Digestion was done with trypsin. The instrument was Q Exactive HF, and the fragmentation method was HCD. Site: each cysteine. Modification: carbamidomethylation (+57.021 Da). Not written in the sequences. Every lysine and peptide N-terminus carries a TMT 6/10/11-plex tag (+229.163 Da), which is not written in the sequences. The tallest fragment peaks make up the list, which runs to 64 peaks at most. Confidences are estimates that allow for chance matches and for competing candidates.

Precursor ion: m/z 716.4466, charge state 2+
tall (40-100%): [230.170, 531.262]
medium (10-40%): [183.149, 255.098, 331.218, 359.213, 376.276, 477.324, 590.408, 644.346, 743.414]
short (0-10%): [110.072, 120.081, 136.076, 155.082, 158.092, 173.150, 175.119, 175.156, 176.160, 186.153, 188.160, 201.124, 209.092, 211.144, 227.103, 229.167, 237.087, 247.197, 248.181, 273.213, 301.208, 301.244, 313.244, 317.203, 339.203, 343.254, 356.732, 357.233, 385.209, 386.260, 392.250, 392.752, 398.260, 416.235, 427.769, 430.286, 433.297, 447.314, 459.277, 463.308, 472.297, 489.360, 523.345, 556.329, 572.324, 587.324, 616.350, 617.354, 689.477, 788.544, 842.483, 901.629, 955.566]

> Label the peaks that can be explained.
ion	m/z
y_1 +K	376.276
y_2 +T	477.324
y_3 +I	590.408
y_4 +V	689.477
y_5 +V	788.544
y_6 +L	901.629
b_1 +E	359.213
b_2 +G	416.235
b_3 +D	531.262
b_4 +L	644.346
b_5 +V	743.414
b_6 +V	842.483
b_7 +I	955.566
y_5-NH3++	386.260
a_1	331.218
a_4	616.350
int GDLV	385.209
whole tag	230.170

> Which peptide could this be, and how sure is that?
EGDLVVITK (high)

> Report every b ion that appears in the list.
b1, b2, b3, b4, b5, b6 and b7.

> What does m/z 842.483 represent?
m/z: 842.483 | Ion: b_6 | Description: the first 6 residues (EGDLVV), charge 1+